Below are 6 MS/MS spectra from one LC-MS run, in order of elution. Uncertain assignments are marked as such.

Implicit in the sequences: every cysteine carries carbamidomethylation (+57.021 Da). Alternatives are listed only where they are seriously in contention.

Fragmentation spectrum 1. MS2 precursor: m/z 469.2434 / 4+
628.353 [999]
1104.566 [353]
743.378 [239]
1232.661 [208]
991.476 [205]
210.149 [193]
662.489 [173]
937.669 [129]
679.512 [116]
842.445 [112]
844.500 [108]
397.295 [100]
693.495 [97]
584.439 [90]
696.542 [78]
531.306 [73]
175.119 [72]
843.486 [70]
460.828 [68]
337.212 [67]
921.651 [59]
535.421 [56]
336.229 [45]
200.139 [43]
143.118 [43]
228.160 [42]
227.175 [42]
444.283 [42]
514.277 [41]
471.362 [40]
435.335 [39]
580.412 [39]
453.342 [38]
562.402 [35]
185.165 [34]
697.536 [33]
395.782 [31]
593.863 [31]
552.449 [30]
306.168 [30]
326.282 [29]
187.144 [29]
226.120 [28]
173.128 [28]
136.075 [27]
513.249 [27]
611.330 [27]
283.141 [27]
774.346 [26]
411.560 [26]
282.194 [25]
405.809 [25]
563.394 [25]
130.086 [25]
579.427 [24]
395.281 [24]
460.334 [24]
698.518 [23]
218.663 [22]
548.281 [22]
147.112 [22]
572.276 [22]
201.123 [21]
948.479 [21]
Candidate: GNKFTEQNLVDPNNKR
ID confidence: strong
Mass error: +0.1 ppm
Intensity explained: 33%
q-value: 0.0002
Precursor neutral mass: 1872.944 Da
Annotation: 175.119 (y1) | 531.306 (y4) | 628.353 (y5) | 743.378 (y6) | 842.445 (y7) | 548.281 (b5) | 514.277 (y4-NH3) | 611.330 (y5-NH3) | 306.168 (y5-NH3^2+) | 283.141 (b3-NH3)

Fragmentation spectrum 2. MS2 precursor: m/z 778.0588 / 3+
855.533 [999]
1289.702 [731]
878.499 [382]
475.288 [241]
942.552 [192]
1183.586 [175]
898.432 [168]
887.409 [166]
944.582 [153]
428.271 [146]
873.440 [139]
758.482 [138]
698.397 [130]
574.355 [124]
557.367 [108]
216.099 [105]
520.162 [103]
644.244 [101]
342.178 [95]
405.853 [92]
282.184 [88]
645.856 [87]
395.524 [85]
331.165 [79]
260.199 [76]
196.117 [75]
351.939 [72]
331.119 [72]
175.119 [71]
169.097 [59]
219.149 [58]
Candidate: GTAETNTTGISGGNESPAIVSQLK
ID confidence: strong
Mass error: -0.4 ppm
Intensity explained: 38%
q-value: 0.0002
Precursor neutral mass: 2331.155 Da
Annotation: 260.199 (y2) | 475.288 (y4) | 574.355 (y5) | 758.482 (y7) | 855.533 (y8) | 428.271 (y8^2+) | 942.552 (y9) | 282.184 (internal PAI)

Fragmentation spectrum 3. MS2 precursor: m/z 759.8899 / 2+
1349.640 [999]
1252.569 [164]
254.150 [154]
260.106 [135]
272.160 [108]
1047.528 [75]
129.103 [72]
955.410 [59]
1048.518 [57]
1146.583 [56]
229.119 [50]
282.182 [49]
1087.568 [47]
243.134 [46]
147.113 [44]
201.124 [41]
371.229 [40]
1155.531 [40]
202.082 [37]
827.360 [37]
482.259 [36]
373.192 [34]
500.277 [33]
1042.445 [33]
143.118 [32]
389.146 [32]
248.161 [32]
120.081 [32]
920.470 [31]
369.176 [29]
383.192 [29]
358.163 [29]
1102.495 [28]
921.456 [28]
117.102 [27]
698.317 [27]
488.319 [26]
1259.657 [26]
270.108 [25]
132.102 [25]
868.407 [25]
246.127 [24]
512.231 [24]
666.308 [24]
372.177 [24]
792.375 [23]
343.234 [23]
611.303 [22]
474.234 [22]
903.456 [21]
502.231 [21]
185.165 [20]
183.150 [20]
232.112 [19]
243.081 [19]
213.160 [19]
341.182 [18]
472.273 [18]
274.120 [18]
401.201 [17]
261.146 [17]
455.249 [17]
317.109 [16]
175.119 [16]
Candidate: VCIVGSGNWGTAVAK
ID confidence: strong
Mass error: -0.5 ppm
Intensity explained: 17%
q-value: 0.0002
Precursor neutral mass: 1517.765 Da
Annotation: 147.113 (y1) | 903.456 (y9) | 1047.528 (y11) | 1146.583 (y12) | 1259.657 (y13) | 260.106 (b2) | 373.192 (b3) | 129.103 (y1-H2O) | 201.124 (y2-NH3) | 371.229 (y4-NH3) | 472.273 (y5-NH3) | 232.112 (a2)

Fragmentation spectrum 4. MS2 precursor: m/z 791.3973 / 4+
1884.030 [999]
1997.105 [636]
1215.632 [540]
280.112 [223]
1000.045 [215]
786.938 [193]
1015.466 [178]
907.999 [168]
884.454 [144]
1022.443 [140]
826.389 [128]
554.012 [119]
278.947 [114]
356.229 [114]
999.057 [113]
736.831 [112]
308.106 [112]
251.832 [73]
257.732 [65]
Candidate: CFGTTNQDEIIAEILNKGEIQLNEKER
ID confidence: weak
Precursor neutral mass: 3161.560 Da
Annotation: 1215.632 (y10) | 1884.030 (y16) | 1997.105 (y17) | 999.057 (y17^2+) | 308.106 (b2) | 280.112 (a2) | 356.229 (internal LNK)

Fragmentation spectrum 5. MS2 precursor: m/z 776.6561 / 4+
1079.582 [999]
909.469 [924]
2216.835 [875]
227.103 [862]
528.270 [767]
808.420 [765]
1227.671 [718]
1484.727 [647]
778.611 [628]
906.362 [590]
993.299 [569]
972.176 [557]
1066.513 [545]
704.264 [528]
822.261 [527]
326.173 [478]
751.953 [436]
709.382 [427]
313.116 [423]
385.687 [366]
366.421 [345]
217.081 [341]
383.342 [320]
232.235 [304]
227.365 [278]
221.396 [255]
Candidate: DTPEVLDAYLKDFHPGIIGLTGTFEQVK
ID confidence: weak
Precursor neutral mass: 3102.595 Da
Annotation: 808.420 (y7) | 909.469 (y8) | 1079.582 (y10) | 217.081 (b2) | 326.173 (internal PEV)

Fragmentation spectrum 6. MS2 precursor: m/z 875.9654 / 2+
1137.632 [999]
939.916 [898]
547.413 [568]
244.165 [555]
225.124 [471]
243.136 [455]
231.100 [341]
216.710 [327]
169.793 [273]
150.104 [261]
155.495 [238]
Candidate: (+42.01)-SIEEIPQGADVNVIPK
ID confidence: weak
Precursor neutral mass: 1749.916 Da
Annotation: 244.165 (y2) | 1137.632 (y11) | 243.136 (b2) | 225.124 (b2-H2O)

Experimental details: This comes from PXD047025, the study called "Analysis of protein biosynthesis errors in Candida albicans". The sample analysed here came from Candida albicans. The study develops mass spectrometry and bioinformatics pipelines to detect low-level amino acid misincorporation across the Candida albicans proteome. It compares a wild-type strain with an engineered strain that misincorporates leucine at high levels at CUG codons. Each lysate was split into 8 gel fractions, and the fractions were reinjected using exclusion lists. Glass-bead lysis, then 12% SDS-PAGE with 8 gel fractions per lane and in-gel tryptic digestion. C18 nanoLC with a 92 min gradient on a Q Exactive, DDA top-10 HCD. Reinjections used exclusion lists of the most abundant peptides. Proteins were digested with trypsin. Measurements were performed with Q Exactive as the instrument.